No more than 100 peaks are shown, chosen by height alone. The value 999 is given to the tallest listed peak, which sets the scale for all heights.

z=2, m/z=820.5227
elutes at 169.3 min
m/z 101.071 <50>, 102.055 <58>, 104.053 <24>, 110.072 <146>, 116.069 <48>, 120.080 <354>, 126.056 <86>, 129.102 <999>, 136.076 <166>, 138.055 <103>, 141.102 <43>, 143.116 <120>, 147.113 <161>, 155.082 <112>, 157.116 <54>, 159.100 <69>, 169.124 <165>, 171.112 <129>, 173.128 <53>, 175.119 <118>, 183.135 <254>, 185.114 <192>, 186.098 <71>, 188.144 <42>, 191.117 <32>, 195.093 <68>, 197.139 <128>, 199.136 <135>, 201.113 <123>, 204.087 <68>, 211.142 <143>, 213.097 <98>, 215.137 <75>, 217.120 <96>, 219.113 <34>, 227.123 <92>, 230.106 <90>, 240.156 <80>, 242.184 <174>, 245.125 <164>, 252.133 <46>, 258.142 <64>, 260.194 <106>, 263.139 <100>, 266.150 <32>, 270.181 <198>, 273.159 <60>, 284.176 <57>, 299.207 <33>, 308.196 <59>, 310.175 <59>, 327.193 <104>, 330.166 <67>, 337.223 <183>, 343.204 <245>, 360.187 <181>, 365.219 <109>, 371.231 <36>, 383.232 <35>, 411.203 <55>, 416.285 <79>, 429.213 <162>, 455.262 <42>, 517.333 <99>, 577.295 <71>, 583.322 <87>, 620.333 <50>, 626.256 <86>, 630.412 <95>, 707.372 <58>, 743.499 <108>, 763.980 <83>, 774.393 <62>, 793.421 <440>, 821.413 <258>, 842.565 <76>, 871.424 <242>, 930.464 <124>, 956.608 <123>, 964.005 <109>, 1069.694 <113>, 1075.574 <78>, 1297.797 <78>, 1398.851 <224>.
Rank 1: LKTDLLNVLLTGVLK - 0.99
Formula: C76H138N18O21
Calculated mass: 1639.0284 Da
Error: +1.5 ppm
Backbone bonds with an ion: 12 of 14
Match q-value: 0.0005
Measured neutral mass: 1639.031 Da
Residues the ladder does not order: D4-L5, G12-V13
Fragment matches:
y1-H2O 129.102
y1 147.113
b2 242.184
y2 260.194
y4 416.285
y5 517.333
y6 630.412
y7 743.499
y14^2+ 763.980
y8 842.565
y9 956.608
y10 1069.694
y12 1297.797
y13 1398.851

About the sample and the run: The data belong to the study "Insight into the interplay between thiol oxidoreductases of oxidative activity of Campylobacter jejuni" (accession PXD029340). The sample was prepared from Campylobacter jejuni subsp. jejuni 81116. Experimental condition: strain: 81116; genome: CP000814; material: cells; extract: periplasmic proteins (osmotic shock, TCA precipitation); medium: BHI with 5% fetal bovine serum; time: 16-18 h; setting: microaerobic, 37 °C. The sample was digested using trypsin. Instrument = Q Exactive.